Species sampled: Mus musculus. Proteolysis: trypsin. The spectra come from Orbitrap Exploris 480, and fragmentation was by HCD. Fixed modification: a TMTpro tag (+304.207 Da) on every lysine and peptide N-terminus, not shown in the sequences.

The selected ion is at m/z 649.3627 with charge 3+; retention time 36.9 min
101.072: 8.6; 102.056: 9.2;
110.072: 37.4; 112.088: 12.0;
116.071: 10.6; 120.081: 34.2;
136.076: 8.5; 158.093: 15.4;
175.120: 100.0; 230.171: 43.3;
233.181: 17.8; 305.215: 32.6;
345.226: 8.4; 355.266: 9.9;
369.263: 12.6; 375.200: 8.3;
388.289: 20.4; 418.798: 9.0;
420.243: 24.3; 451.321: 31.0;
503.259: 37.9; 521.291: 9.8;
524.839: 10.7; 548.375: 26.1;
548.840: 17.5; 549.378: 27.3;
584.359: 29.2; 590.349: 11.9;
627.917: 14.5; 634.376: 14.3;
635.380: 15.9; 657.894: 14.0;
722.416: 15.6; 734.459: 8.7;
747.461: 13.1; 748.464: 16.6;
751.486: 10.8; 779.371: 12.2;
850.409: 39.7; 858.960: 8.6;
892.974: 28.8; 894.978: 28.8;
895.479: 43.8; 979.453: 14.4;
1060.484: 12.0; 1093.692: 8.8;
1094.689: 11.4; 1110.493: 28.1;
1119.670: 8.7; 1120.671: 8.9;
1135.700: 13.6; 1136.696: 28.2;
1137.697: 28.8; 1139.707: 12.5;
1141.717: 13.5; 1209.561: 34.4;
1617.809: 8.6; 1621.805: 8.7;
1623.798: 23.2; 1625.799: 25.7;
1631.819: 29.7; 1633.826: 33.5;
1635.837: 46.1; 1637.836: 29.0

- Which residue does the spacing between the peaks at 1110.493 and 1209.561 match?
  The observed gap, 99.068, agrees with the residue mass of valine (V), 99.068.

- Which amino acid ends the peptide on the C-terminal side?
  That is arginine (R).

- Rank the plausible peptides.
  KVMEAFEQAER
ID confidence: 99%
Could also be: none

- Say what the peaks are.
  175.120: y1; 375.200: y3; 503.259: y4; 779.371: y6; 850.409: y7; 979.453: y8; 1110.493: y9; 1209.561: y10; 369.263: b1++; 418.798: b2++; 548.840: b4++; 584.359: b5++; 657.894: b6++; 722.416: b7++; 158.093: y1-NH3; 101.072: Imm-Q; 102.056: Imm-E; 112.088: Imm-R-NH3; 120.081: Imm-F; 305.215: tag ion

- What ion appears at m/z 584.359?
  Peak at m/z 584.359, assigned b5++: the first 5 residues (KVMEA), charge 2+.

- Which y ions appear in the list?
  y1, y3, y4, y6, y7, y8, y9 and y10.